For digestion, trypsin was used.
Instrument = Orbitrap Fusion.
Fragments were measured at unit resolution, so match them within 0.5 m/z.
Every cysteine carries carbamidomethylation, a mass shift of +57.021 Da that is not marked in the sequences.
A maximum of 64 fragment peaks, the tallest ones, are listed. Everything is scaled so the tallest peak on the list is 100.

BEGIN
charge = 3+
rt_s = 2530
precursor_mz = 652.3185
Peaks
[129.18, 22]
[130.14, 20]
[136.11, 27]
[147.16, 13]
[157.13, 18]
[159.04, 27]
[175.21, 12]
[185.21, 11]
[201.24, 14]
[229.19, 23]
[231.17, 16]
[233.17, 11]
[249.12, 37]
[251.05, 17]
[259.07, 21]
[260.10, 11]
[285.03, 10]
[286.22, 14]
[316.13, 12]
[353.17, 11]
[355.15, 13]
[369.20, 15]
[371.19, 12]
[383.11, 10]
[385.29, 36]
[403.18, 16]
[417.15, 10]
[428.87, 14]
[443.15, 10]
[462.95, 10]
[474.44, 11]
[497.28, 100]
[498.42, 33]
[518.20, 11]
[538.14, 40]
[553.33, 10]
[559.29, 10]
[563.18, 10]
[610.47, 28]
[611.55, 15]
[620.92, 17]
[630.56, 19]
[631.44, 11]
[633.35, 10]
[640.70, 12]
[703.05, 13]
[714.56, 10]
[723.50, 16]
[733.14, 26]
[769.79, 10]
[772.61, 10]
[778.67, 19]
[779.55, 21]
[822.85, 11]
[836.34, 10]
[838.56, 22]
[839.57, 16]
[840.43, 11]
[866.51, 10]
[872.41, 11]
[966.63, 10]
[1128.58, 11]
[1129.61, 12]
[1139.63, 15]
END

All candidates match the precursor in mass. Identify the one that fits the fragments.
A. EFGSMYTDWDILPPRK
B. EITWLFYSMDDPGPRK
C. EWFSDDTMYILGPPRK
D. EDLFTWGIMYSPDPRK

Answer: A, EFGSMYTDWDILPPRK. b and y ion matches: 9 for A, 2 for B, 7 for C and 3 for D.

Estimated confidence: almost certain
Assignments:
- 497.28: y4
- 249.12: a2
- 498.42: y4 M+1
- 610.47: y5
- 159.04: immonium W
- 136.11: immonium Y
- 129.18: y1-H2O
- 838.56: y7
- 259.07: b2-H2O
- 778.67: b13++
- 620.92: y10++
- 403.18: b4-H2O
- 723.50: y6
- 1139.63: y9
- 286.22: y2-NH3
- 147.16: y1
- 316.13: b3-H2O
- 559.29: b9++